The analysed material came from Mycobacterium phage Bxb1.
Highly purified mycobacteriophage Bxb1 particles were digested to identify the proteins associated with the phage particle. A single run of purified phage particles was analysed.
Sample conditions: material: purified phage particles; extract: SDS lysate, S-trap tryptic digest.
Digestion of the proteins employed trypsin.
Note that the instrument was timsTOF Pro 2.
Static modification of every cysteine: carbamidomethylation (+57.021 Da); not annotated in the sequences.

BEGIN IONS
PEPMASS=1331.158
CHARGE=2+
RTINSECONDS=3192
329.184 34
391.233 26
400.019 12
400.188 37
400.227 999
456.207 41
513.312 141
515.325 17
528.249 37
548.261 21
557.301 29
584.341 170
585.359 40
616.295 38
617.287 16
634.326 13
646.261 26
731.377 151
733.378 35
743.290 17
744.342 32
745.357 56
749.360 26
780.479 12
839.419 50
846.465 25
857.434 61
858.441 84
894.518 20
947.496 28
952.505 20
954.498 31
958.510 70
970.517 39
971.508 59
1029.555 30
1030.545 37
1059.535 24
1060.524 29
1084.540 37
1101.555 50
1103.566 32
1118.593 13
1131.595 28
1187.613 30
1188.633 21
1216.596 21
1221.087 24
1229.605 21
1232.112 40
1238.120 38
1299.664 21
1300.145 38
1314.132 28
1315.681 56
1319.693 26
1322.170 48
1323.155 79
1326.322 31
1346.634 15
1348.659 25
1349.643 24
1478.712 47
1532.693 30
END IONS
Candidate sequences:
  SVTDAAAQILMNMQGTANLM[Oxidation]AIPQR (prob. 0.99)
Elemental formula: C110H189N33O37S3
Monoisotopic mass: 2660.3084 Da
Bonds covered: 14 of 24
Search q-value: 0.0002
From protein: Portal protein (11, Q9B0B0)
Location: 241-265
Observed mass: 2660.301 Da
What each peak is: 400.227 = y3, 513.312 = y4, 584.341 = y5, 731.377 = y6, 958.510 = y8, 1029.555 = y9, 1187.613 = y11, 1315.681 = y12, 1238.120 = y23++, 616.295 = b7, 744.342 = b8, 857.434 = b9, 970.517 = b10, 1101.555 = b11, 1346.634 = b13, 894.518 = y8-CH4SO, 1229.605 = y23-NH3++, 456.207 = b5-H2O, 839.419 = b9-H2O, 952.505 = b10-H2O, 1084.540 = b11-NH3, 1322.170 = precursor-H2O++